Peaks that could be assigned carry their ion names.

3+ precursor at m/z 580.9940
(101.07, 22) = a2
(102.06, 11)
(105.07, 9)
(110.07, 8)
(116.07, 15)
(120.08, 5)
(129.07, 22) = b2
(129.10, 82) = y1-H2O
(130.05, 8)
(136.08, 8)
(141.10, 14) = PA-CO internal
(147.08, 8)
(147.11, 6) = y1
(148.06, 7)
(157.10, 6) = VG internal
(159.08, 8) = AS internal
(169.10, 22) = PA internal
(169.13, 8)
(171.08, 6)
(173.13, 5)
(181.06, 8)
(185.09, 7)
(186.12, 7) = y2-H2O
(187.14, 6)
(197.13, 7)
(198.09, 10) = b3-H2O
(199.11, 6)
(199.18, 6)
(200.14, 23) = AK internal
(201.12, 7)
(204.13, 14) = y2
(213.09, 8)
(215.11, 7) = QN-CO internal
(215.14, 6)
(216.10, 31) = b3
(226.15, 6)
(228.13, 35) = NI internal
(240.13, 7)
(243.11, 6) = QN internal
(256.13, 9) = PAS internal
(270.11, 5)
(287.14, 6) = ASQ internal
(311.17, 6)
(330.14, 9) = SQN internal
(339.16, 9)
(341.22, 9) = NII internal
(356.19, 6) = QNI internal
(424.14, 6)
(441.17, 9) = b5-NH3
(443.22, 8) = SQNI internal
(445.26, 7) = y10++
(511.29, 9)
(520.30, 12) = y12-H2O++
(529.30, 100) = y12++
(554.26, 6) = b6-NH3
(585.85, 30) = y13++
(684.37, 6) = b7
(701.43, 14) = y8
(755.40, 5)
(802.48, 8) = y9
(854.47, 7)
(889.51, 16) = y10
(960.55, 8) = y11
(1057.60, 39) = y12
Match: GASQNIIPASTGAAKAVGK - 99%
Mods: none; Molecular formula: C74H129N23O25; Calculated mass: 1739.9530 Da; Explained intensity: 74%; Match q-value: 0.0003

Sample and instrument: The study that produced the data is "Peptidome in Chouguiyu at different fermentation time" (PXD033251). Sample source (organism): Siniperca chuatsi. Recorded for this sample: material: fermented fish (Chouguiyu); treatment: spontaneous fermentation; time: 8 days fermentation; extract: peptide extract (0.01 M HCl, ethanol deproteinised). The experiment did not involve protease digestion of the sample. Instrument used: Q Exactive HF. Fragmentation used: HCD.